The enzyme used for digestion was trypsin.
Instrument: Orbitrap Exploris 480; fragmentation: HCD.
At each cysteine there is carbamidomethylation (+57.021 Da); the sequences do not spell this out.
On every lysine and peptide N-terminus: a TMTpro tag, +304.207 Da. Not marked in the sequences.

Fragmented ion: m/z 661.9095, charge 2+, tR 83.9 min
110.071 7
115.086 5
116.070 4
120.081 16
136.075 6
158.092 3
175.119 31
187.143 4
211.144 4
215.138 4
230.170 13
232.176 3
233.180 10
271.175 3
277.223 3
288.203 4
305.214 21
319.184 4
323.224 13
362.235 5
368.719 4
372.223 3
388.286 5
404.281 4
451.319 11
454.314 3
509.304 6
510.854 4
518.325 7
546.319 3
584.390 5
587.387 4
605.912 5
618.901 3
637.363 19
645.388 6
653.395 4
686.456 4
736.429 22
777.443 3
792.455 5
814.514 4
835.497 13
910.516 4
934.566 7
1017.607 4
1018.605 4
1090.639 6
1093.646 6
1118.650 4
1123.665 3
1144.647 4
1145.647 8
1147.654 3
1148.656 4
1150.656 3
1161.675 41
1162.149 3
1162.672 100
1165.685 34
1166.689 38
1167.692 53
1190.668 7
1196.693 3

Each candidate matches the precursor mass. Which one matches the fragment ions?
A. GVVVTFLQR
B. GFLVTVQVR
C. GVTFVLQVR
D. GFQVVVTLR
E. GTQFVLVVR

D

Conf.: confident, 99%
Fragment annotation:
175.12,y(1)
736.43,b(4)
305.21,whole tag
637.36,b(3)
120.08,Imm-F
835.50,b(5)
934.57,b(6)
509.30,b(2)
362.24,b(1)
1018.61,b(7)-H2O M+1
814.51,y(7)
587.39,y(5)
1017.61,b(7)-H2O
653.40,precursor-NH3^2
686.46,y(6)
288.20,y(2)
372.22,y(3)-NH3
158.09,y(1)-NH3
271.18,y(2)-NH3